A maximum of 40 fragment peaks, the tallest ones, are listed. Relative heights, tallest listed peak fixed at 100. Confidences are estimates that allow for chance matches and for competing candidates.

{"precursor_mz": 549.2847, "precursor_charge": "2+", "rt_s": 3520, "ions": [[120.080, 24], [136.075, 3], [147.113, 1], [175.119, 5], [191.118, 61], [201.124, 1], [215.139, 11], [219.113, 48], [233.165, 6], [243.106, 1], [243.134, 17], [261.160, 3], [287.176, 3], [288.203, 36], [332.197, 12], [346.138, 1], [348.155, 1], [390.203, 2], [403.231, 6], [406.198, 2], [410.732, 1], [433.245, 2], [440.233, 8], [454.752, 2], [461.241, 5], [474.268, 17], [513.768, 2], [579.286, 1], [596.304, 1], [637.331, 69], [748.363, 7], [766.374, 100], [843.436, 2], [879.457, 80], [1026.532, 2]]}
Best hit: AFIEYADLR
Confidence: very high, 99%
Also possible: none in contention
Elemental formula: C51H76N12O15
Precursor error: -0.4 ppm
Observed mass: 1096.555 Da
Peptide ends: one end was not made by the enzyme
Interpreted peaks: y1 = 175.119, y2 = 288.203, y3 = 403.231, y4 = 474.268, y5 = 637.331, y6 = 766.374, y7 = 879.457, y7^2 = 440.233, y8 = 1026.532, y8^2 = 513.768, b2 = 219.113, b3 = 332.197, b4 = 461.241, y6-18 = 748.363, a2 = 191.118, a4 = 433.245, internal IE-28 = 215.139, internal FI-28 = 233.165, internal IE = 243.134, internal FI = 261.160, internal FIE = 390.203, internal IEY = 406.198, imm(F) = 120.080, imm(Y) = 136.075

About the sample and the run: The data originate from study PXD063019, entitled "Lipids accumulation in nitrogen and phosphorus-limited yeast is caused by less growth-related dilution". The study covers Yarrowia lipolytica and Rhodotorula toruloides. Sample details: strain: IFO0880; material: cells; method: label-free data-dependent acquisition, Orbitrap Fusion Lumos. Enzyme: trypsin. Fragmentation was done with HCD.